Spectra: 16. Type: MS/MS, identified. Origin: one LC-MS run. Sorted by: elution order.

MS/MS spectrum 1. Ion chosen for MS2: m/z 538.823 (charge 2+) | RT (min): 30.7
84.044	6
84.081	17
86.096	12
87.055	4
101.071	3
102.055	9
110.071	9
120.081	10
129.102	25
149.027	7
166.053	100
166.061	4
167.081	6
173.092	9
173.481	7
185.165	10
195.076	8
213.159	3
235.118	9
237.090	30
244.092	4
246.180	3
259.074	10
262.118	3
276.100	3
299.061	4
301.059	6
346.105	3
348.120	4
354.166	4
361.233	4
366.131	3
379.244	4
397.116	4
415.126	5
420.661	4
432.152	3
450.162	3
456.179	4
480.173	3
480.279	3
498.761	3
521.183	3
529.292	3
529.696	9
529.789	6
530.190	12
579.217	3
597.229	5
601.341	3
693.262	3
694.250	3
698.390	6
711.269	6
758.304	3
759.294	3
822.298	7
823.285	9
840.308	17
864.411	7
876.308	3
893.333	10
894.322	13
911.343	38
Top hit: KLHPHFAKV [good]
Peak assignments:
y2: 246.180
y5: 601.341
y6: 698.390
b3: 379.244
b8^2: 480.279
b3-H2O: 361.233
K-NH3 immonium: 84.081
L/I immonium: 86.096
H immonium: 110.071
F immonium: 120.081

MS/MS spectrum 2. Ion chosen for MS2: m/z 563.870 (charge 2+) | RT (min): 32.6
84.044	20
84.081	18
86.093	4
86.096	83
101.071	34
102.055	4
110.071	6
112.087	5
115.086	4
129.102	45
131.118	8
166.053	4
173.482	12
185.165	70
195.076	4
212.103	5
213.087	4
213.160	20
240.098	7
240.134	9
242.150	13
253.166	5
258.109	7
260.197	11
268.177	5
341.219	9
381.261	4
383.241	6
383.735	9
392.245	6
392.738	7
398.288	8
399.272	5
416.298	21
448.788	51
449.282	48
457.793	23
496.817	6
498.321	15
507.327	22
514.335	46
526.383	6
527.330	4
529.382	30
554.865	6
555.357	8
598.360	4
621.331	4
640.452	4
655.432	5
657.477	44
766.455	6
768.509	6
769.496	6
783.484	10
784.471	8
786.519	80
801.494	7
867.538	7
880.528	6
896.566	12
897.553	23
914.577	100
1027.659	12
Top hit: VLQEKLRKL [firm]
Peak assignments:
y2: 260.197
y3: 416.298
y4: 529.382
y5: 657.477
y6: 786.519
y7: 914.577
y7^2: 457.793
y8: 1027.659
y8^2: 514.335
b2: 213.160
b3: 341.219
b5: 598.360
b7: 867.538
b8^2: 498.321
y3-H2O: 398.288
y3-NH3: 399.272
y5-NH3: 640.452
y6-H2O: 768.509
y6-NH3: 769.496
y7-H2O: 896.566
y7-NH3: 897.553
y7-H2O^2: 448.788
y7-NH3^2: 449.282
a2: 185.165
p-H2O^2: 554.865
p-NH3^2: 555.357
internal QE-H2O: 240.098
internal LQ: 242.150
internal QE: 258.109
internal KLRK: 526.383
internal EKLR: 527.330
E-H2O immonium: 84.044
K-NH3 immonium: 84.081
L/I immonium: 86.096
Q immonium: 101.071
E immonium: 102.055
R-NH3 immonium: 112.087

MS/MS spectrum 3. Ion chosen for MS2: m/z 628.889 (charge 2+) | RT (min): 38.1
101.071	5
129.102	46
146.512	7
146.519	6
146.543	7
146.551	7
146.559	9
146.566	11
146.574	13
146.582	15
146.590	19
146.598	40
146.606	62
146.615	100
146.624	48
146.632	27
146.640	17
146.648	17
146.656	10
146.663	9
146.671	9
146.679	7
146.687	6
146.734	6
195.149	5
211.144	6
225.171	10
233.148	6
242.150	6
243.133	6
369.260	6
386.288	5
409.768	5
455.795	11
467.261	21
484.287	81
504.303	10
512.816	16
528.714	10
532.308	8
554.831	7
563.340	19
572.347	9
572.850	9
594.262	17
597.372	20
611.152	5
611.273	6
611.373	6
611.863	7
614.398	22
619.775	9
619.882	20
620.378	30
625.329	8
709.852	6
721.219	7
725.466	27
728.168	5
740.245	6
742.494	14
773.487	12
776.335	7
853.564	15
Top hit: RLVDIKKGNTL [firm]
Peak assignments:
y2: 233.148
y5: 532.308
y7: 773.487
b3: 369.260
b4: 484.287
b5: 597.372
b6: 725.466
b7: 853.564
b8^2: 455.795
b9^2: 512.816
b10^2: 563.340
b4-NH3: 467.261
b9-NH3^2: 504.303
b10-NH3^2: 554.831
p-H2O^2: 619.882
p-NH3^2: 620.378

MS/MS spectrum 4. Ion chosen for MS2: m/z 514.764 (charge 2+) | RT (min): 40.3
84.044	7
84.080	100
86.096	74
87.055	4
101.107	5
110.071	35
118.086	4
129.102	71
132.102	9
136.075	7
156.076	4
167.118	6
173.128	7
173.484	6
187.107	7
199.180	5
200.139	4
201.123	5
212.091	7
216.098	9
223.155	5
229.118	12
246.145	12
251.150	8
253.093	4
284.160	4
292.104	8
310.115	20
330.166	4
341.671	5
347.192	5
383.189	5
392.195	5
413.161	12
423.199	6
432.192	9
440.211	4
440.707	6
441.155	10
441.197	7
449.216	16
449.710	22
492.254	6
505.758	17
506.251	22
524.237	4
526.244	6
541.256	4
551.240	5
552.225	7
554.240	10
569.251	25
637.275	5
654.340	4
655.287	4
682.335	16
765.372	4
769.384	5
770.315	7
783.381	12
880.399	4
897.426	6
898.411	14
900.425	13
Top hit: KMGDHLTNL [firm]
Peak assignments:
y1: 132.102
y2: 246.145
y3: 347.192
y7: 769.384
y8: 900.425
b4: 432.192
b5: 569.251
b6: 682.335
b6^2: 341.671
b7: 783.381
b7^2: 392.195
b8: 897.426
b8^2: 449.216
y2-NH3: 229.118
y3-NH3: 330.166
b5-H2O: 551.240
b5-NH3: 552.225
b7-H2O: 765.372
b7-H2O^2: 383.189
b8-NH3: 880.399
b8-H2O^2: 440.211
b8-NH3^2: 440.707
a1: 101.107
a5: 541.256
a6: 654.340
p-H2O^2: 505.758
p-NH3^2: 506.251
internal TN: 216.098
internal HL-CO: 223.155
internal HL: 251.150
internal DH: 253.093
internal GDH: 310.115
internal GDHL: 423.199
internal MGDH: 441.155
K-NH3 immonium: 84.080
L/I immonium: 86.096
N immonium: 87.055
H immonium: 110.071

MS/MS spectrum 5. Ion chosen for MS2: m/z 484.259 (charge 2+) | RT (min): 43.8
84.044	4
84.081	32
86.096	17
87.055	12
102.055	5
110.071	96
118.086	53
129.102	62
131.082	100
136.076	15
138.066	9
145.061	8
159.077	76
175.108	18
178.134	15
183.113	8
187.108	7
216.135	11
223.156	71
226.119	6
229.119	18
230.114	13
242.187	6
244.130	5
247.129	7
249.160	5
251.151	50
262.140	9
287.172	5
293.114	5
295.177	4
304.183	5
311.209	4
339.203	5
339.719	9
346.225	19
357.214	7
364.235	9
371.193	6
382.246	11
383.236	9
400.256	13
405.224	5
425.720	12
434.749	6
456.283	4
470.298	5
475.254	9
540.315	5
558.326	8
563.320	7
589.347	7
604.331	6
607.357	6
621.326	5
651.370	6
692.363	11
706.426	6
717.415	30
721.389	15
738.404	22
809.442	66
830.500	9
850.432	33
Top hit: SAASKLYEV [firm]
Peak assignments:
y1: 118.086
y2: 247.129
y5: 651.370
y6: 738.404
y7: 809.442
y7^2: 405.224
b2: 159.077
b3: 230.114
b6: 558.326
b7: 721.389
b8: 850.432
b8^2: 425.720
y2-H2O: 229.119
b6-H2O: 540.315
a2: 131.082
p-H2O^2: 475.254
internal SK: 216.135
internal KL: 242.187
internal ASK: 287.172
internal YE: 293.114
internal ASKL: 400.256
E-H2O immonium: 84.044
K-NH3 immonium: 84.081
L/I immonium: 86.096
E immonium: 102.055
Y immonium: 136.076
Looks chimeric with: HILKDVSGV, charge 2, m/z 484.28; its peaks: y2 175.108, b2 251.151, y3 262.140, b3 364.235, y6 604.331, b5 607.357, b6 706.426, y7 717.415, y8 830.500

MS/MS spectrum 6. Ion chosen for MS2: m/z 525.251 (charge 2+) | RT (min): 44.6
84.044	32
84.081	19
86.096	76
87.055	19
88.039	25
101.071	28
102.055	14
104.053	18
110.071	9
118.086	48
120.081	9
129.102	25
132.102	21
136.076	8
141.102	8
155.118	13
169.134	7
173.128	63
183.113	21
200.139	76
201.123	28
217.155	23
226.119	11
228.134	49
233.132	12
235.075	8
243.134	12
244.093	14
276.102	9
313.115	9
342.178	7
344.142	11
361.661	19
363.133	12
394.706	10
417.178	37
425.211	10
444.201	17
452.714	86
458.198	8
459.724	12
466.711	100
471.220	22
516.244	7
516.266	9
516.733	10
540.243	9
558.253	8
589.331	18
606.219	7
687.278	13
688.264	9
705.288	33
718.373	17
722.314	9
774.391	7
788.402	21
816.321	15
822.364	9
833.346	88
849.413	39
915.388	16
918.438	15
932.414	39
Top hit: NLNESM(ox)QVV [firm]
Peak assignments:
y1: 118.086
y2: 217.155
y7: 822.364
b2: 228.134
b3: 342.178
b4: 471.220
b5: 558.253
b6: 705.288
b7: 833.346
b8: 932.414
b5-H2O: 540.243
b6-H2O: 687.278
b6-NH3: 688.264
b7-NH3: 816.321
b8-NH3: 915.388
a1: 87.055
a2: 200.139
p-H2O^2: 516.244
p-NH3^2: 516.733
internal SM(ox): 235.075
internal NE: 244.093
internal M(ox)Q: 276.102
internal SM(ox)Q: 363.133
E-H2O immonium: 84.044
L/I immonium: 86.096
Q immonium: 101.071
E immonium: 102.055
M immonium: 104.053

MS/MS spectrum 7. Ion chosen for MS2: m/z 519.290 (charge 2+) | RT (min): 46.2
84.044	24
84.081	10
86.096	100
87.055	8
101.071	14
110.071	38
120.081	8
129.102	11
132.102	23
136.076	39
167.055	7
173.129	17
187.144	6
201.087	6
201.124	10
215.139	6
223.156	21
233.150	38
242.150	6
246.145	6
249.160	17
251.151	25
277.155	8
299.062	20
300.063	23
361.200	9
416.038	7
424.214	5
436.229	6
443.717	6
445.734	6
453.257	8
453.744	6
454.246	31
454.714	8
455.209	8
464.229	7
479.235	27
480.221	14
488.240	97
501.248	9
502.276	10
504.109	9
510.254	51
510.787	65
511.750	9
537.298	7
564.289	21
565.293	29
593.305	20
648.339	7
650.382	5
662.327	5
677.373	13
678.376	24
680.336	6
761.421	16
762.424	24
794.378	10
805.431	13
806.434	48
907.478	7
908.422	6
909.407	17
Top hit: HLQGQLQTL [firm]
Peak assignments:
y1: 132.102
y2: 233.150
b2: 251.151
b4: 436.229
b5: 564.289
b6: 677.373
b7: 805.431
b8^2: 453.744
y2-H2O: 215.139
b3-H2O: 361.200
a2: 223.156
Q-NH3 immonium: 84.044
L/I immonium: 86.096
Q immonium: 101.071
H immonium: 110.071

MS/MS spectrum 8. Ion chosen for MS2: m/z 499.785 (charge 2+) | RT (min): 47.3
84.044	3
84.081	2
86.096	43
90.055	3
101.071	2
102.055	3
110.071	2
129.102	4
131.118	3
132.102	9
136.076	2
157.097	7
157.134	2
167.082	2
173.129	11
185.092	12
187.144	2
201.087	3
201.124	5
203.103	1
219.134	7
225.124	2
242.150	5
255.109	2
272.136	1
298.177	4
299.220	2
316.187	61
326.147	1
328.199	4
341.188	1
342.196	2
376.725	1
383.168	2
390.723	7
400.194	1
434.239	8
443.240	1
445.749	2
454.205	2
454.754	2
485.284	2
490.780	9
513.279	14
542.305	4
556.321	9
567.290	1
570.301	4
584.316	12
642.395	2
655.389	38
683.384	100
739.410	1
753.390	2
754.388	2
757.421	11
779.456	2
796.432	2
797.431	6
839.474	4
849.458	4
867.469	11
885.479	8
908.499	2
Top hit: IQDRAVPSL [firm]
Peak assignments:
y1: 132.102
y2: 219.134
y3: 316.187
y6: 642.395
y7: 757.421
y8: 885.479
y8^2: 443.240
b2: 242.150
b4: 513.279
b5: 584.316
b6: 683.384
b6^2: 342.196
b7^2: 390.723
b8: 867.469
b8^2: 434.239
y2-H2O: 201.124
y3-H2O: 298.177
y7-H2O: 739.410
b2-NH3: 225.124
b5-NH3: 567.290
b8-H2O: 849.458
a4: 485.284
a5: 556.321
a6: 655.389
a8: 839.474
p-H2O^2: 490.780
internal PS-CO: 157.097
internal PS-H2O: 167.082
internal PS: 185.092
internal DR: 272.136
internal QDR: 400.194
Q-NH3 immonium: 84.044
L/I immonium: 86.096
Q immonium: 101.071

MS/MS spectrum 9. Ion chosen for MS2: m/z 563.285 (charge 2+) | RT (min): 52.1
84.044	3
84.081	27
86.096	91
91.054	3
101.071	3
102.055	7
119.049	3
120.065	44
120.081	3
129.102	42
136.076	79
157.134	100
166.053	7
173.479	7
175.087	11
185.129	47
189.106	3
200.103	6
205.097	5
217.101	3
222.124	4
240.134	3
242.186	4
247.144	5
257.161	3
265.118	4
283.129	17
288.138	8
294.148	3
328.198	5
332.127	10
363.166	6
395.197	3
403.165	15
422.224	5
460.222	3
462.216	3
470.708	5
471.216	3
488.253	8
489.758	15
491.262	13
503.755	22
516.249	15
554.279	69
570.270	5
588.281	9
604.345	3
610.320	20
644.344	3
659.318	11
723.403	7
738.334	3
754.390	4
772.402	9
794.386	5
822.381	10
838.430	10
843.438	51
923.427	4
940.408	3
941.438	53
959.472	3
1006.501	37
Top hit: ALCDIKQAYT [firm]
Peak assignments:
y1: 120.065
y2: 283.129
y5: 610.320
y6: 723.403
y7: 838.430
y8: 941.438
b2: 185.129
b3: 288.138
b4: 403.165
b5: 516.249
b6: 644.344
b7: 772.402
b8: 843.438
b8^2: 422.224
b9: 1006.501
b9^2: 503.755
y1-H2O: 102.055
y2-H2O: 265.118
y8-H2O: 923.427
y8-H2O^2: 462.216
b7-H2O: 754.390
a2: 157.134
a5: 488.253
p-H2O^2: 554.279
internal LC-CO: 189.106
internal QA: 200.103
internal LC: 217.101
internal IK: 242.186
internal KQ: 257.161
internal KQA: 328.198
internal LCD: 332.127
internal QAY: 363.166
internal CDIK: 460.222
internal KQAY: 491.262
Q-NH3 immonium: 84.044
K-NH3 immonium: 84.081
L/I immonium: 86.096
Q immonium: 101.071
Y immonium: 136.076

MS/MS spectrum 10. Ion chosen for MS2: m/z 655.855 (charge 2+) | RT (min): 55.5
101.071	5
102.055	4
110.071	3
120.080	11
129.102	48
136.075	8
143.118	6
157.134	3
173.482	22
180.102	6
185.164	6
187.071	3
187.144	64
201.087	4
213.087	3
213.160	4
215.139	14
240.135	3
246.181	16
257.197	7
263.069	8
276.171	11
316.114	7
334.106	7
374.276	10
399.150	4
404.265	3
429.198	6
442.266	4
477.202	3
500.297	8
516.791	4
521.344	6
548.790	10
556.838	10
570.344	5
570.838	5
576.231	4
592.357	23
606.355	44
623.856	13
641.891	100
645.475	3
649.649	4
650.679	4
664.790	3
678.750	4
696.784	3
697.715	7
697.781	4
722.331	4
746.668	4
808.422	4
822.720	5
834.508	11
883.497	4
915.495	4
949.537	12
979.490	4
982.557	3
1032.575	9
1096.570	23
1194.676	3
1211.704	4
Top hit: TLM(ox)DAELFKKV [firm]
Peak assignments:
y2: 246.181
y3: 374.276
y4: 521.344
y7: 834.508
y8: 949.537
y9: 1096.570
y9^2: 548.790
b2: 215.139
b4: 477.202
y9-CH4SO: 1032.575
y9-CH4SO^2: 516.791
a2: 187.144
p-CH4SO^2: 623.856
internal DAE: 316.114
internal M(ox)DA: 334.106
internal FKK: 404.265
internal DAEL: 429.198
E immonium: 102.055
F immonium: 120.080

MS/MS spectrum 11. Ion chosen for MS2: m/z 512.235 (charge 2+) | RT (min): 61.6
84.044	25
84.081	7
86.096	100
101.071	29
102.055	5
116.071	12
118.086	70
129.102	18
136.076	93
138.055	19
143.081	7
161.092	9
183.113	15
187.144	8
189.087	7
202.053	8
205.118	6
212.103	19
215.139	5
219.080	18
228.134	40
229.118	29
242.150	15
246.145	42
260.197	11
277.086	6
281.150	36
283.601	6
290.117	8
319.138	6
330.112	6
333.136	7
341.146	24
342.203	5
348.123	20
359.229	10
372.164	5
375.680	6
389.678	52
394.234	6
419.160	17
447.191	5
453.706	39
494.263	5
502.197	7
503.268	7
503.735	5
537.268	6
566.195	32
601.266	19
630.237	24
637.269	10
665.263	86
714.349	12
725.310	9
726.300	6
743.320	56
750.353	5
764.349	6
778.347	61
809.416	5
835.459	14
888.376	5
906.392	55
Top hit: SSDPNELYV [good]
Peak assignments:
y1: 118.086
y2: 281.150
y3: 394.234
b6: 630.237
b7: 743.320
b8: 906.392
b7-H2O: 725.310
b7-NH3: 726.300
b8-H2O: 888.376
internal PNE: 341.146
E-H2O immonium: 84.044
L/I immonium: 86.096
E immonium: 102.055
Y immonium: 136.076

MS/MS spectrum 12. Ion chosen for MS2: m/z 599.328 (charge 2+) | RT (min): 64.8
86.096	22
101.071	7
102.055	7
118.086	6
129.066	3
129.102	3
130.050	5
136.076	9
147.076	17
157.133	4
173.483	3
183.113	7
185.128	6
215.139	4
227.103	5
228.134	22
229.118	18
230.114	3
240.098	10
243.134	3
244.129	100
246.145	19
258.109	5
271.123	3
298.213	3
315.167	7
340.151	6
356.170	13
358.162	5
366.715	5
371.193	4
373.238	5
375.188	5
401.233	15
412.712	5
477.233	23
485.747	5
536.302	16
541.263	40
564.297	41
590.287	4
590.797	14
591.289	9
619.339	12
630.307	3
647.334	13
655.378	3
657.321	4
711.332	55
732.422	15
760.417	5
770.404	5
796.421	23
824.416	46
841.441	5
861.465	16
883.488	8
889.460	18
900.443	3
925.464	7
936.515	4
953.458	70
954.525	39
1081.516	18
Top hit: ALITQQDLAPQ [firm]
Peak assignments:
y1: 147.076
y2: 244.129
y3: 315.167
y8: 900.443
b2: 185.128
b3: 298.213
b6: 655.378
b7: 770.404
b8: 883.488
b9: 954.525
y1-H2O: 129.066
y1-NH3: 130.050
y2-NH3: 227.103
b9-H2O: 936.515
a2: 157.133
L/I immonium: 86.096
Q immonium: 101.071
Looks chimeric with: RMLYM(ox)IEQV, charge 2, m/z 599.80; its peaks: y1 118.086, y2 246.145, y3 375.188, b3 401.233, b4 564.297, b5 711.332, b6 824.416, b7 953.458, b8 1081.516

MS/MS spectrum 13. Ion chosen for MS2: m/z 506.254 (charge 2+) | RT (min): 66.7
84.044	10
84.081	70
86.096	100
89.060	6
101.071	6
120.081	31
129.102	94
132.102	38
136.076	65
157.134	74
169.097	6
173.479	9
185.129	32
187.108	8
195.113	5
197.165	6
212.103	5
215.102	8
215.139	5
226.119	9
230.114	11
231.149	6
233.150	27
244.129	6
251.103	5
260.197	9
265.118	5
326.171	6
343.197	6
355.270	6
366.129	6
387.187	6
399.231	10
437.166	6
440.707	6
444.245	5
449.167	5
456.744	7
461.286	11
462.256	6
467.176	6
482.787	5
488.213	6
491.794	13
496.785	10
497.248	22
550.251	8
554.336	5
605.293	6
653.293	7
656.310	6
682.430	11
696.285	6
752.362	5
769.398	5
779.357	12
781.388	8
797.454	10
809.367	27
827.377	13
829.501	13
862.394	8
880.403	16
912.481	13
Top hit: AISDYTQTL [firm]
Peak assignments:
y1: 132.102
y2: 233.150
y4: 462.256
y7: 827.377
b2: 185.129
b4: 387.187
b5: 550.251
b7: 779.357
b8: 880.403
y2-H2O: 215.139
y3-H2O: 343.197
y4-H2O: 444.245
y7-H2O: 809.367
b8-H2O: 862.394
a2: 157.134
p-H2O^2: 497.248
internal TQ-H2O: 212.103
internal TQ: 230.114
internal YT: 265.118
internal SDY: 366.129
internal SDYT: 467.176
Q-NH3 immonium: 84.044
L/I immonium: 86.096
Q immonium: 101.071
Y immonium: 136.076

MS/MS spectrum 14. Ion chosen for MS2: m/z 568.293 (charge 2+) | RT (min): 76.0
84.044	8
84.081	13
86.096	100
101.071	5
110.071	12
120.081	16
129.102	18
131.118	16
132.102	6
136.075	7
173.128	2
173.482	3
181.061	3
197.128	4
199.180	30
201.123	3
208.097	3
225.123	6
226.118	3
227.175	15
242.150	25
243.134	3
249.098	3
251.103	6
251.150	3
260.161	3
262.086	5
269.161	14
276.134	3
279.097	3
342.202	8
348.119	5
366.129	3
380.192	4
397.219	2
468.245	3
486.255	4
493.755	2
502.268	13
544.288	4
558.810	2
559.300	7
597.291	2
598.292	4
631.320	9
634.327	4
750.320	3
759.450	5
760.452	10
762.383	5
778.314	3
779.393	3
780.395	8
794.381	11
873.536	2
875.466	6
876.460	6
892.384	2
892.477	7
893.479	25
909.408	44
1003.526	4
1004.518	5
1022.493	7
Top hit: LLDYSFQHL [firm]
Peak assignments:
y1: 132.102
y2: 269.161
y3: 397.219
y4: 544.288
y5: 631.320
y6: 794.381
y7: 909.408
y8: 1022.493
b2: 227.175
b3: 342.202
y2-H2O: 251.150
y3-NH3: 380.192
y7-NH3: 892.384
a2: 199.180
internal YS: 251.103
internal FQ: 276.134
internal DY: 279.097
internal DYS-H2O: 348.119
internal DYS: 366.129
Q-NH3 immonium: 84.044
L/I immonium: 86.096
Q immonium: 101.071
H immonium: 110.071
F immonium: 120.081
Y immonium: 136.075

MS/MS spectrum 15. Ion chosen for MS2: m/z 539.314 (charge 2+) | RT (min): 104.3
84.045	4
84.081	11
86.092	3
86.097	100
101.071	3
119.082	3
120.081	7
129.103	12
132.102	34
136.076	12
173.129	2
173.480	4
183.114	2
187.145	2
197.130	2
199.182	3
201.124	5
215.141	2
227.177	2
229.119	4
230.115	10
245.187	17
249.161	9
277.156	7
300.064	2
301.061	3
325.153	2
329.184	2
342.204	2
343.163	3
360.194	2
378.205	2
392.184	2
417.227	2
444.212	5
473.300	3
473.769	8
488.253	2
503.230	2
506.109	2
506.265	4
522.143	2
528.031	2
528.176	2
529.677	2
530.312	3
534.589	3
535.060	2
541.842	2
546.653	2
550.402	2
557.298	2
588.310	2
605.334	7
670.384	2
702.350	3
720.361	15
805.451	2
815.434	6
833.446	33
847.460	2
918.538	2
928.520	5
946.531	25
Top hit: YLTQVDILL [firm]
Peak assignments:
y1: 132.102
y2: 245.187
y4: 473.300
b2: 277.156
b3: 378.205
b4: 506.265
b5: 605.334
b6: 720.361
b7: 833.446
b8: 946.531
y2-H2O: 227.177
b3-H2O: 360.194
b4-H2O: 488.253
b5-NH3: 588.310
b6-H2O: 702.350
b7-H2O: 815.434
b8-H2O: 928.520
a2: 249.161
a7: 805.451
a8: 918.538
p-H2O^2: 530.312
internal LT-CO: 187.145
internal LT-H2O: 197.130
internal DI-CO: 201.124
internal LT: 215.141
internal DI: 229.119
internal TQ: 230.115
internal TQV: 329.184
internal DIL: 342.204
internal QVD: 343.163
internal TQVD: 444.212
Q-NH3 immonium: 84.045
L/I immonium: 86.097
Q immonium: 101.071
Y immonium: 136.076

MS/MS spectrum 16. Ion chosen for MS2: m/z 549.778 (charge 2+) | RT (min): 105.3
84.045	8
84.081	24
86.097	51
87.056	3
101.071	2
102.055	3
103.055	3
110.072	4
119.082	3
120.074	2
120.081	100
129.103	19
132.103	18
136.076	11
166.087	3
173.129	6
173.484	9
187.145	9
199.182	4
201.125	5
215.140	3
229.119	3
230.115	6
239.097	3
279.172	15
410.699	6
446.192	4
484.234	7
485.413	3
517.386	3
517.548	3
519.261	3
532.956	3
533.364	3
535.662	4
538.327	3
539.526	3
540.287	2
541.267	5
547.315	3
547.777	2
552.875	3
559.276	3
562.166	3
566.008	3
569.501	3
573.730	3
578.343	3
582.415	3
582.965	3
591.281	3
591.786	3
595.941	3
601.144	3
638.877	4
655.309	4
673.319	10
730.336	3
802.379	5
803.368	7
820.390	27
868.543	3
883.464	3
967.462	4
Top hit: TQTDLNFFL [firm]
Peak assignments:
y1: 132.103
y2: 279.172
y4: 540.287
b2: 230.115
b4: 446.192
b5: 559.276
b6: 673.319
b7: 820.390
b8: 967.462
b6-H2O: 655.309
b7-H2O: 802.379
b7-NH3: 803.368
p-NH3^2: 541.267
internal DL-CO: 201.125
internal DL: 229.119
Q-NH3 immonium: 84.045
L/I immonium: 86.097
N immonium: 87.056
Q immonium: 101.071
F immonium: 120.081

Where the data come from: Species sampled: Homo sapiens. The sample: run type: fraction series; strain: SK-N-MC expressing HLA-A*02:01; material: cells; health: Ewing sarcoma; treatment: interferon gamma; dose: 100 IU/mL; time: 24 h; extract: HLA class I peptides (bb7.2 immunoprecipitation); fraction: 6. Enzyme: none (no digestion step). MS instrument: Orbitrap Fusion | fragmentation: HCD.